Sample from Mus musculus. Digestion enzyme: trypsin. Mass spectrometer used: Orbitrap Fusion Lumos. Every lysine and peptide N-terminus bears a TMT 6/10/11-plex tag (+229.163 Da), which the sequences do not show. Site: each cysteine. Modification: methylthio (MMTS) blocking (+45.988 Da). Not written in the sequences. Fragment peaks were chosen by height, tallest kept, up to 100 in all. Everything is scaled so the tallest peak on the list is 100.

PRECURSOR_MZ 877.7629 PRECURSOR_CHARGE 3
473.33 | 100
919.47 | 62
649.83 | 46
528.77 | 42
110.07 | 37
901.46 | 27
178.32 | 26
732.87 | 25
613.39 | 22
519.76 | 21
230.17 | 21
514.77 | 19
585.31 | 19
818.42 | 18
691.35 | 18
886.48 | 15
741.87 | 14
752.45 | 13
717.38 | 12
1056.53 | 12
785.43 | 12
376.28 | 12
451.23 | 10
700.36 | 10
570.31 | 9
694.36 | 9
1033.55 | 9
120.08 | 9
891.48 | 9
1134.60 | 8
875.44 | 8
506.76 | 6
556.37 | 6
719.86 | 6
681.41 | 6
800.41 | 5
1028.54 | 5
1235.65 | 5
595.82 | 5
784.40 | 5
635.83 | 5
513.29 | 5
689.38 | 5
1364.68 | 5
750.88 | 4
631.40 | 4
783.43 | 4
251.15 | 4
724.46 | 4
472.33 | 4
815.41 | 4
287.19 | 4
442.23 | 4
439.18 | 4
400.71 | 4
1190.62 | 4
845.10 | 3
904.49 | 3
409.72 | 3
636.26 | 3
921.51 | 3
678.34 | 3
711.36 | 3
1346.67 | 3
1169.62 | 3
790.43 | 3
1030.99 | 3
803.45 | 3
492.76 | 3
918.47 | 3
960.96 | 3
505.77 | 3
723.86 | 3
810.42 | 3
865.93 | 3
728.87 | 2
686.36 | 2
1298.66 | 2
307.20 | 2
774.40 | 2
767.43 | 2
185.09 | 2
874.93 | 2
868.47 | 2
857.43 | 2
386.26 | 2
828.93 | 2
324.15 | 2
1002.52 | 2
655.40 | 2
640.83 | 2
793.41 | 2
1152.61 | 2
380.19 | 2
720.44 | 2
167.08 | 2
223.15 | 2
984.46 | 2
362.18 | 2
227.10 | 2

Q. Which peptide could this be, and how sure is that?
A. GPEGFTTHLETTFTGDGT[Phospho]PK
Reliability: almost certain, 99%
Not ruled out: none

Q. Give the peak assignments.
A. 110.07 = imm. H; 120.08 = imm. F; 223.15 = int(HL-28); 227.10 = int(PE); 230.17 = intact tag; 251.15 = int(HL); 287.19 = b1; 307.20 = y4-98^2; 362.18 = int(HLE-18); 376.28 = y1; 380.19 = int(HLE); 473.33 = y2; 513.29 = b3; 519.76 = b8-18^2; 528.77 = b8^2; 556.37 = y3-98; 570.31 = b4; 585.31 = b9^2; 613.39 = y4-98; 640.83 = b10-18^2; 649.83 = b10^2; 689.38 = a5; 691.35 = b11-18^2; 700.36 = b11^2; 711.36 = y4; 717.38 = b5; 741.87 = b12-18^2; 750.88 = b12^2; 785.43 = y6-98; 790.43 = a6; 800.41 = b6-18; 815.41 = b13-18^2; 818.42 = b6; 845.10 = precursor-98^3; 865.93 = b14-18^2; 874.93 = b14^2; 886.48 = y7-98; 891.48 = a7; 901.46 = b7-18; 919.47 = b7; 960.96 = b16^2; 984.46 = y7; 1028.54 = a8; 1030.99 = b18-98^2; 1033.55 = y8-98; 1056.53 = b8; 1134.60 = y9-98; 1169.62 = b9; 1235.65 = y10-98; 1298.66 = b10; 1364.68 = y11-98